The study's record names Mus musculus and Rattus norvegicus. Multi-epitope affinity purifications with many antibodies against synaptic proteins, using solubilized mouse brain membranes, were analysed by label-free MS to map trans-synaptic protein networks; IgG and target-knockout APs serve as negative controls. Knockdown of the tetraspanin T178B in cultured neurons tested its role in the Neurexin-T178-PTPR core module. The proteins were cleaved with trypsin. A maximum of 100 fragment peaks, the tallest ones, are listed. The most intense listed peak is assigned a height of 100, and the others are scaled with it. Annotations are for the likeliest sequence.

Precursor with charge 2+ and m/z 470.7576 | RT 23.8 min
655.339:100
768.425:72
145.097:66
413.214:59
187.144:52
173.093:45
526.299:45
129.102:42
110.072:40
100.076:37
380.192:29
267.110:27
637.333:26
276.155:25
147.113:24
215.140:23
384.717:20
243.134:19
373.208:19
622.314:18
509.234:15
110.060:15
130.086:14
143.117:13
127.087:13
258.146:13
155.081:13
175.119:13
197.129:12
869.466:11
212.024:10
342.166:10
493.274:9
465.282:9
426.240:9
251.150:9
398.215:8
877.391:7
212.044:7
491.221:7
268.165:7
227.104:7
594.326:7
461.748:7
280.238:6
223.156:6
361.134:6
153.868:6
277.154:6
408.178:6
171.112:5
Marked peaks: 147.113 -> y1 +K, 276.155 -> y2 +E, 413.214 -> y3 +H, 526.299 -> y4 +I, 655.339 -> y5 +E, 768.425 -> y6 +I, 384.717 -> y6^2, 869.466 -> y7 +T, 173.093 -> b2 +AT, 129.102 -> y1-18, 130.086 -> y1-17, 258.146 -> y2-18, 637.333 -> y5-18, 155.081 -> b2-18, 268.165 -> b3-18, 145.097 -> a2, 461.748 -> precursor-18^2, 187.144 -> internal TI-28, 197.129 -> internal TI-18, 215.140 -> internal TI, 223.156 -> internal IH-28, 243.134 -> internal IE, 251.150 -> internal IH, 267.110 -> internal HE, 380.192 -> internal EIH, 493.274 -> internal IEIH, 509.234 -> internal EIHE, 110.072 -> Imm-H
Suggested sequence: ATIEIHEK
Confidence: 0.99
PTMs: none
Formula: C41H69N11O14
Monoisotopic mass: 939.5025 Da
Intensity explained: 77%
Cleavages seen: 7 of 7
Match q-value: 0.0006
Residues the ladder does not order: none